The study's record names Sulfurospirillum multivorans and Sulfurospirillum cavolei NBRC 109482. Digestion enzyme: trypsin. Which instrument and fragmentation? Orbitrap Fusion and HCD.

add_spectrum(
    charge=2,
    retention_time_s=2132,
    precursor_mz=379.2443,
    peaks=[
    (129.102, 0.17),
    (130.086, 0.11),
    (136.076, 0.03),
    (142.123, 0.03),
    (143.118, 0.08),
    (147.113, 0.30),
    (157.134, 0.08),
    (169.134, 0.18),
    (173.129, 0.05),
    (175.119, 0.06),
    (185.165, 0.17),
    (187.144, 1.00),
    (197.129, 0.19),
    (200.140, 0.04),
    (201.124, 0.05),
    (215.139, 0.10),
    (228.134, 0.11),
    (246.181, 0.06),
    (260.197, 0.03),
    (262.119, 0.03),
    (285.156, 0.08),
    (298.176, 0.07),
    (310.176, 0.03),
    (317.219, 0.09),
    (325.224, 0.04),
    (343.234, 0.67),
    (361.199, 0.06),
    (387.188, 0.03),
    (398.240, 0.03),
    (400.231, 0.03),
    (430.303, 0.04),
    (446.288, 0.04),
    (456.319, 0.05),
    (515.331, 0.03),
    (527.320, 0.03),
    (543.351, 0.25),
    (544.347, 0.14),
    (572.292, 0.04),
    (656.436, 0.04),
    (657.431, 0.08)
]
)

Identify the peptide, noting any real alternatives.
{"TLSLPVK": "99%"}

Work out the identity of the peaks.
y1-H2O 129.102, y1-NH3 130.086, y1 147.113, internal LS-CO 173.129, a2 187.144, b2-H2O 197.129, internal LS 201.124, b2 215.139, y2 246.181, internal SLP 298.176, y3-H2O 325.224, y3 343.234, y4 456.319, y5 543.351, y6 656.436
Further peaks fit a co-eluting peptide: VINIGIK (2+), giving y2 260.197, y3 317.219, y4 430.303, y5 544.347, y6 657.431